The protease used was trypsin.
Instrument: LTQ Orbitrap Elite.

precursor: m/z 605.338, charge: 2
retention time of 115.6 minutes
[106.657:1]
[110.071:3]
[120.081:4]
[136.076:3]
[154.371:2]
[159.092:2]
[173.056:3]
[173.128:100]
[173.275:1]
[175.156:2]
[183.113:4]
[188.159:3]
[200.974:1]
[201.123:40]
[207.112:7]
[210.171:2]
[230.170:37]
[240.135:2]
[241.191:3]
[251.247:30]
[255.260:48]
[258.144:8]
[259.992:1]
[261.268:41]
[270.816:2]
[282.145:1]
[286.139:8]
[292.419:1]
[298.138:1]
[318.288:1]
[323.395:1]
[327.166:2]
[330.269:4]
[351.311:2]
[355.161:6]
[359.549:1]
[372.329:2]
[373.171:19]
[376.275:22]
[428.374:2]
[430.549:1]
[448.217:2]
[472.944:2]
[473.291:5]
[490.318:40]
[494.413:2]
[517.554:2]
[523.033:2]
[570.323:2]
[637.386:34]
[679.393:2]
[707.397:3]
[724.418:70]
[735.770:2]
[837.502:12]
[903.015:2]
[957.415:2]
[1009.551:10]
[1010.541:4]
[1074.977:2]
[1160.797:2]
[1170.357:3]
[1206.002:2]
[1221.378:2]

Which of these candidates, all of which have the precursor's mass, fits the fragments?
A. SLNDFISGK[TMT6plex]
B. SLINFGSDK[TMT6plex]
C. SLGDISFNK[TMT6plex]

Answer: C
b and y ions with a match: 3 for A, 3 for B and 9 for C.

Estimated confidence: near certain
Peak labels:
| m/z | ion |
|---|---|
| 376.275 | y1 |
| 490.318 | y2 |
| 637.386 | y3 |
| 724.418 | y4 |
| 837.502 | y5 |
| 1009.551 | y7 |
| 201.123 | b2 |
| 258.144 | b3 |
| 373.171 | b4 |
| 473.291 | y2-NH3 |
| 707.397 | y4-NH3 |
| 183.113 | b2-H2O |
| 240.135 | b3-H2O |
| 355.161 | b4-H2O |
| 173.128 | a2 |
| 173.056 | int(GD) |
| 286.139 | int(LGD) |
| 120.081 | imm(F) |
| 230.170 | tag ion |